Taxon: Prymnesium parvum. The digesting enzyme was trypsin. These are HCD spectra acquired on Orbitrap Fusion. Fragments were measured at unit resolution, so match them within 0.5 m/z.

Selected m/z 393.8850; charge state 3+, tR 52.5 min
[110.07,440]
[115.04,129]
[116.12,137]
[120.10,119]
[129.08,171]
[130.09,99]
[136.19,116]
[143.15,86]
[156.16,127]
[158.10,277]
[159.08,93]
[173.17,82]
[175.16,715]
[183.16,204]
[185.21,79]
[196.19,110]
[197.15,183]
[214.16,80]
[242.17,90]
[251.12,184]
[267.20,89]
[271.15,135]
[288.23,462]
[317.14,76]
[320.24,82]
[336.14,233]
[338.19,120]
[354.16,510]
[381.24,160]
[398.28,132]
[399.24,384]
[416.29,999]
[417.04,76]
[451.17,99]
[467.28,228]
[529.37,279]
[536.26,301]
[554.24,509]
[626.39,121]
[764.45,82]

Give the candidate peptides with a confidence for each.
SEHLSPLQLR - 99%

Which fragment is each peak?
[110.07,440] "imm(H)"
[115.04,129] "unknown"
[116.12,137] "unknown"
[120.10,119] "unknown"
[129.08,171] "unknown"
[130.09,99] "unknown"
[136.19,116] "unknown"
[143.15,86] "unknown"
[156.16,127] "unknown"
[158.10,277] "y1-NH3"
[159.08,93] "unknown"
[173.17,82] "unknown"
[175.16,715] "y1"
[183.16,204] "unknown"
[185.21,79] "unknown"
[196.19,110] "unknown"
[197.15,183] "unknown"
[214.16,80] "unknown"
[242.17,90] "unknown"
[251.12,184] "unknown"
[267.20,89] "unknown"
[271.15,135] "y2-NH3"
[288.23,462] "y2"
[317.14,76] "b6-H2O^2"
[320.24,82] "unknown"
[336.14,233] "b3-H2O"
[338.19,120] "unknown"
[354.16,510] "b3"
[381.24,160] "unknown"
[398.28,132] "y3-H2O"
[399.24,384] "y3-NH3"
[416.29,999] "y3"
[417.04,76] "unknown"
[451.17,99] "unknown"
[467.28,228] "b4"
[529.37,279] "y4"
[536.26,301] "b5-H2O"
[554.24,509] "b5"
[626.39,121] "y5"
[764.45,82] "b7"

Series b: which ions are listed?
b3, b4, b5 and b7.